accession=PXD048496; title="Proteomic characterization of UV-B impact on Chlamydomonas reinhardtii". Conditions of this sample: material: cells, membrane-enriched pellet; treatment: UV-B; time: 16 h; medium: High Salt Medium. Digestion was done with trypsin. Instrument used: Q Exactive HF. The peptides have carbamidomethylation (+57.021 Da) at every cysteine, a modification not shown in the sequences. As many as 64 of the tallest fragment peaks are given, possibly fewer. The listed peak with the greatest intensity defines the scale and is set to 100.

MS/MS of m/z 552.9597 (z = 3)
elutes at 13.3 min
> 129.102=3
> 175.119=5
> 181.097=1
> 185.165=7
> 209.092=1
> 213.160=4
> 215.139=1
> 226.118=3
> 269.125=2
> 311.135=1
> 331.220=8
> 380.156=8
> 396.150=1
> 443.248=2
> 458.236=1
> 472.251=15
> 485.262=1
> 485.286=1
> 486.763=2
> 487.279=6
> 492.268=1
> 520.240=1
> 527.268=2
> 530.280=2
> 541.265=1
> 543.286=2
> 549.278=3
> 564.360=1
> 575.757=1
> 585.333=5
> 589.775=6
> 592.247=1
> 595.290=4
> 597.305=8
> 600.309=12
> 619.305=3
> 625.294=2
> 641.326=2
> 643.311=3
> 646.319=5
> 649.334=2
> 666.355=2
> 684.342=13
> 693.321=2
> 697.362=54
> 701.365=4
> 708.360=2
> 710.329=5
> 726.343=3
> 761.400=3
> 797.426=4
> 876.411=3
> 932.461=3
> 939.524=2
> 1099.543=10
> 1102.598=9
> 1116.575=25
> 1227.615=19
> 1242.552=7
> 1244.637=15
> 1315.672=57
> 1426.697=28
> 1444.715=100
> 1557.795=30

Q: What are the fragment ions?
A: {"y_1+": 175.12, "y_2+": 331.22, "y_6+": 701.37, "y_8++": 443.25, "y_9++": 486.76, "y_10++": 530.28, "y_11+": 1116.58, "y_12+": 1244.64, "y_13+": 1315.67, "y_14+": 1444.72, "y_15+": 1557.80, "b_2+": 213.16, "y_5-NH3+": 597.31, "y_6-NH3+": 684.34, "y_7-NH3+": 797.43, "y_11-NH3+": 1099.54, "y_12-NH3+": 1227.62, "y_13-H2O++": 649.33, "y_14-H2O+": 1426.70, "a_2+": 185.17}

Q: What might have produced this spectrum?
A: VLEAQGSSALSPADRR (prob. 99%)

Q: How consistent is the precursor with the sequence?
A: Computed m/z 552.9603, giving -1.1 ppm error.

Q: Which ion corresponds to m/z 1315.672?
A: What appears at m/z 1315.672 is y_13+, namely the last 13 residues (AQGSSALSPADRR), charge 1+.

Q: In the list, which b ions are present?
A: b2.